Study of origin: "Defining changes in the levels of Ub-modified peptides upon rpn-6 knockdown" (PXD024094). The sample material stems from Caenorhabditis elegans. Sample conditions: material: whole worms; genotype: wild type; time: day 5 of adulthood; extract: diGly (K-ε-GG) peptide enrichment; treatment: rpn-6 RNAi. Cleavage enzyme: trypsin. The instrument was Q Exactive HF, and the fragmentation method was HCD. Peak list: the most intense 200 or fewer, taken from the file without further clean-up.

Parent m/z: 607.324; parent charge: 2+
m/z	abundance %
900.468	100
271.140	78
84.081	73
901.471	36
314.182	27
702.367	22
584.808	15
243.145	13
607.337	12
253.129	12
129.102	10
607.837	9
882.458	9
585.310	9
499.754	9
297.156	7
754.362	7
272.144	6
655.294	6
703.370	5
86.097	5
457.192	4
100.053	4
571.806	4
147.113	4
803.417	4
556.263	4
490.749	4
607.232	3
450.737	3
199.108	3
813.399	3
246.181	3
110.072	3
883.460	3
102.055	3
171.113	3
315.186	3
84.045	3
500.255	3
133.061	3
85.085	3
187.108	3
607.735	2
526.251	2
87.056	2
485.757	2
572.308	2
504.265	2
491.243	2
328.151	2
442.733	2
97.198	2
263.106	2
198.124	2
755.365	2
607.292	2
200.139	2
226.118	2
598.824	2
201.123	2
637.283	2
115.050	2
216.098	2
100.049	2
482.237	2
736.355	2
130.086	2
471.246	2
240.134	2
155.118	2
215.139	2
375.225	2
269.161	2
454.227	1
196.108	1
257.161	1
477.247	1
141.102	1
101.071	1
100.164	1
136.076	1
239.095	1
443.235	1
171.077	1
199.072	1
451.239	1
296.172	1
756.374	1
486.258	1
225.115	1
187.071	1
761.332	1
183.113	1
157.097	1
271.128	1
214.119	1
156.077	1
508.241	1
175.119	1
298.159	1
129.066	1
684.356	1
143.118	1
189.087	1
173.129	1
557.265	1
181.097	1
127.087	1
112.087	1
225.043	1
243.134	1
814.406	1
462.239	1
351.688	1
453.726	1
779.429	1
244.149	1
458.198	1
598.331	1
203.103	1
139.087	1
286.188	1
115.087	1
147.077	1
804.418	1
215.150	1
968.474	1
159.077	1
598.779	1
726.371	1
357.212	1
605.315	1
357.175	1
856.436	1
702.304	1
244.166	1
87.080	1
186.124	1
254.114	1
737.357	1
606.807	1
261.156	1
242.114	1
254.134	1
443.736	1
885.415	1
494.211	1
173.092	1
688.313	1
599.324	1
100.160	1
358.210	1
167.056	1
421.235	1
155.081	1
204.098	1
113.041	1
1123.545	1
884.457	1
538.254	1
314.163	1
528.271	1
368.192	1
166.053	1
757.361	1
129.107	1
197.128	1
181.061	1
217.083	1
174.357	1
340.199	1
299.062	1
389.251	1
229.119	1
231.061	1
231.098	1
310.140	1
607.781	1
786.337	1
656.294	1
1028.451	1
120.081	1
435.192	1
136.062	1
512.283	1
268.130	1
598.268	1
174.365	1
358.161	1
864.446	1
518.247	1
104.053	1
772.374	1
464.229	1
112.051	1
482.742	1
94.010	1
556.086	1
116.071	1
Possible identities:
#1 AK(gg)PTPTEEVK: confident
Modified residues: a diglycine remnant of ubiquitin on K2
Formula: C52H88N14O19
Monoisotopic mass: 1212.6350 Da
Bonds covered: 9 of 9
Protein: PERMeable eggshell (perm-4, O44144)
Protein positions: 18-27
Species: Caenorhabditis elegans
Precursor neutral mass: 1212.633 Da
Peak assignments: 900.468 y(8), 84.081 imm. K-NH3, 901.471 y(8) isotope, 314.182 b(2), 702.367 y(6), 129.102 y(1)-H2O, 882.458 y(8)-H2O, 297.156 b(2)-NH3, 655.294 internal PTPTEE, 703.370 y(6) isotope, 457.192 internal PTEE, 571.806 y(9) 2+, 147.113 y(1), 803.417 y(7), 556.263 internal PTEEV, 450.737 y(8) 2+, 246.181 y(2), 883.460 y(8)-H2O isotope, 102.055 imm. E, 315.186 b(2) isotope, 84.045 imm. E-H2O, 85.085 imm. K-NH3 isotope, 526.251 internal PTPTE, 572.308 y(9) 2+ isotope, 504.265 y(4), 328.151 internal PTE, 130.086 y(1)-NH3, 375.225 y(3), 451.239 y(8) 2+ isotope, 296.172 b(2)-H2O, 486.258 y(4)-H2O, 298.159 b(2)-NH3 isotope, 684.356 y(6)-H2O, 557.265 internal PTEEV isotope, 351.688 y(6) 2+, 458.198 internal PTEE isotope, 286.188 a(2), 804.418 y(7) isotope, 968.474 b(8), 357.212 y(3)-H2O, 605.315 y(5), 884.457 y(8)-H2O 2nd isotope, 310.140 internal PTE-H2O, 656.294 internal PTPTEE isotope, 512.283 b(4), 358.161 internal EEV